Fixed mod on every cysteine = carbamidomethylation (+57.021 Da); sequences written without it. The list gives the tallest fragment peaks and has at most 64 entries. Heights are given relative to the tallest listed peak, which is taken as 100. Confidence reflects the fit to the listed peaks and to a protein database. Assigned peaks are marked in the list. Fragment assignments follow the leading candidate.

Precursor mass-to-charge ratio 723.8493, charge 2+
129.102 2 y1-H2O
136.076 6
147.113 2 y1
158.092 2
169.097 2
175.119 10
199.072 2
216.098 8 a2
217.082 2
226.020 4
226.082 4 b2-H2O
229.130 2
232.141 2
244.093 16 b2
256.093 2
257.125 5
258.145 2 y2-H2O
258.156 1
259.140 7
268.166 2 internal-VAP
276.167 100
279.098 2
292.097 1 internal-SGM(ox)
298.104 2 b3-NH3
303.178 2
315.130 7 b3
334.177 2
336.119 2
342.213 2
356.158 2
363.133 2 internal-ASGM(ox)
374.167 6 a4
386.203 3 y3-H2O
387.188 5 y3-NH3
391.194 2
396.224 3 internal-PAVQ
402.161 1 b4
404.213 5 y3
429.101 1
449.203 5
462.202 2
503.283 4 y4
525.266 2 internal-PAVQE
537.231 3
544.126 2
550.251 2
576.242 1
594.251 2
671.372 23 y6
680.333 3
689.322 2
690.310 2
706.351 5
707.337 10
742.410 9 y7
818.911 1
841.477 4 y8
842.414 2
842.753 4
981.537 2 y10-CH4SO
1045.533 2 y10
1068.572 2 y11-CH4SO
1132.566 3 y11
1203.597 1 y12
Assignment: NEASGM(ox)VAPAVQEK
Assignment confidence: very high, 99%
Precursor mass error: +1.4 ppm
Bond coverage: 9 of 13
Source protein: Protein phosphatase 1 regulatory subunit 3B (PPP1R3B, Q86XI6)
Protein positions: 44-57
Organism: Homo sapiens
Measured neutral mass: 1445.684 Da
Residues whose order the peaks leave open: N1-E2, G5-M6, P9-A10, Q12-E13

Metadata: The sample analysed here came from Homo sapiens. Conditions of this sample: clinical group: histologically normal; time: fetal; material: heart; extract: basic reversed-phase peptide fractionation; method: basic reversed-phase fractionation, LTQ Orbitrap Elite; fraction: 05. Protein digestion was performed with trypsin. Precursors were fragmented using HCD.